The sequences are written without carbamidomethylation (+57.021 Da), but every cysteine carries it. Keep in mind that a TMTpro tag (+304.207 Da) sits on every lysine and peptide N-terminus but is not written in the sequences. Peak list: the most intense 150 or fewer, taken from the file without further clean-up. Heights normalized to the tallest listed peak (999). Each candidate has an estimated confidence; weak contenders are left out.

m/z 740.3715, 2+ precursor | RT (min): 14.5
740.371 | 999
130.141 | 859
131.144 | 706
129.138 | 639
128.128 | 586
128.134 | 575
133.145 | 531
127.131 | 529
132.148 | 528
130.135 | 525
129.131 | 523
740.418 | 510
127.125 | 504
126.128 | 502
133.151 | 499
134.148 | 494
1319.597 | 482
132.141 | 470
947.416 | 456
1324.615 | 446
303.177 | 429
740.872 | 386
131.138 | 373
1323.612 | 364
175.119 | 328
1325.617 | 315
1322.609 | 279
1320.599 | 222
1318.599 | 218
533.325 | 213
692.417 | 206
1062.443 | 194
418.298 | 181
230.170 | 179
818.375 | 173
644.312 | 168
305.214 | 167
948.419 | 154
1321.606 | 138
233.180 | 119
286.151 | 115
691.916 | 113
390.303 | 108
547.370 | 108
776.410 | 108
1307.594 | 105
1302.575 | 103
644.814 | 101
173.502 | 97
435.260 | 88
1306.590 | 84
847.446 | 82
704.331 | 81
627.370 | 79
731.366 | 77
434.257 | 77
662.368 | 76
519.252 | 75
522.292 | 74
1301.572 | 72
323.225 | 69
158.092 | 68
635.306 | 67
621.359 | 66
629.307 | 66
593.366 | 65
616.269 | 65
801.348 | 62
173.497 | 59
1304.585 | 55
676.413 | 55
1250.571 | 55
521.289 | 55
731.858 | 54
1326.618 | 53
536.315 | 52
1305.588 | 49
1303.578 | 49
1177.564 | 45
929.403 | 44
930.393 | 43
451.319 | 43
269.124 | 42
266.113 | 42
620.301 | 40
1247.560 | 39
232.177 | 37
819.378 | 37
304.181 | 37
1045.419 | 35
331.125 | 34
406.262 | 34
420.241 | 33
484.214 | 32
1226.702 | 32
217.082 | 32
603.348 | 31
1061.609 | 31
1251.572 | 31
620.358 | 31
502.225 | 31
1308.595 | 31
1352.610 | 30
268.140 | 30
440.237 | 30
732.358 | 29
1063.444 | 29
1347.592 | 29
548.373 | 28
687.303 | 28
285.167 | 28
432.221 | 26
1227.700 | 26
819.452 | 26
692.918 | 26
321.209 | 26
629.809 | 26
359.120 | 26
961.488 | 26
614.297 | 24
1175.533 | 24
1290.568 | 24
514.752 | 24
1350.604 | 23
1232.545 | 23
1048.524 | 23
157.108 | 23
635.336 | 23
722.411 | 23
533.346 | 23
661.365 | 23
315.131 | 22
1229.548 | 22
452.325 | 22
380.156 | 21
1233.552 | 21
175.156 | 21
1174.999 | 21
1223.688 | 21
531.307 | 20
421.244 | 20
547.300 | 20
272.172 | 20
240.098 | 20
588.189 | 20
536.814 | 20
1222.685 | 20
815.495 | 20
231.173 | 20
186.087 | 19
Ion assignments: 175.119 (y1), 303.177 (y2), 432.221 (y3), 519.252 (y4), 704.331 (y6), 818.375 (y7), 947.416 (y8), 1062.443 (y9), 418.298 (b1), 533.325 (b2), 662.368 (b3), 776.410 (b4), 847.446 (b5), 961.488 (b6), 1048.524 (b7), 1177.564 (b8), 157.108 (y1-H2O), 158.092 (y1-NH3), 285.167 (y2-H2O), 286.151 (y2-NH3), 502.225 (y4-NH3), 616.269 (y5-NH3), 687.303 (y6-NH3), 801.348 (y7-NH3), 929.403 (y8-H2O), 930.393 (y8-NH3), 1045.419 (y9-NH3), 390.303 (a1), 819.452 (a5), 731.366 (p-H2O++), 731.858 (p-NH3++), 740.371 (p++), 315.131 (internal-ENA), 331.125 (internal-NSE), 359.120 (internal-DEN), 305.214 (intact tag), 126.128 (tag reporter), 127.125 (tag reporter), 127.131 (tag reporter), 128.128 (tag reporter), 128.134 (tag reporter), 129.131 (tag reporter), 129.138 (tag reporter), 130.135 (tag reporter), 130.141 (tag reporter), 131.138 (tag reporter), 131.144 (tag reporter), 132.141 (tag reporter), 132.148 (tag reporter), 133.145 (tag reporter), 133.151 (tag reporter), 134.148 (tag reporter), 304.181 (y2 isotope), 732.358 (p-NH3++ isotope), 740.872 (p++ isotope), 819.378 (y7 isotope), 948.419 (y8 isotope), 1063.444 (y9 isotope)
Rank 1: IDENANSEQR
Reliability: 0.99
Error: -0.1 ppm; Cleavages seen: 9 of 9; Protein's organism: Rattus norvegicus

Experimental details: The sample analysed here came from Rattus norvegicus. Sample conditions: material: whole brain. Proteins were cut into peptides with trypsin. Instrument and fragmentation method: Orbitrap Fusion, HCD.